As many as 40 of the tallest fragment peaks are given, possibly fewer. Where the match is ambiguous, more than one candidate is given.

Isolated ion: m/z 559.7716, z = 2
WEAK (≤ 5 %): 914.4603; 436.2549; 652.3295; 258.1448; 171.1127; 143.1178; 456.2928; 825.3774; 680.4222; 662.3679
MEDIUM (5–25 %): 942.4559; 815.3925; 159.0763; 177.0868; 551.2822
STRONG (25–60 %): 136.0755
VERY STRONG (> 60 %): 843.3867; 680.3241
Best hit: [TMTpro]-MDEYVAS (98%)
Modified residues: a TMTpro tag on the N-terminus; Precursor error: +0.0 ppm; Intensity explained: 99%; Termini: one end was not made by the enzyme
Ion assignments: 136.08 imm Y; 143.12 internal VA-CO; 159.08 y2-H2O; 171.11 internal VA; 177.09 y2; 258.14 y3-H2O; 436.25 b1; 551.28 b2; 652.33 a3; 680.32 b3; 815.39 a4; 825.38 b4-H2O; 843.39 b4; 914.46 a5; 942.46 b5

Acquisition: The sample was prepared from Mus musculus. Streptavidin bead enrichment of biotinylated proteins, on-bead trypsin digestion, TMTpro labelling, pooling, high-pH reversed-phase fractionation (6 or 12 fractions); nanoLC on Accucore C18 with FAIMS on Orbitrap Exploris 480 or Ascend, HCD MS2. Digestion was done with trypsin. Dissociation method: HCD.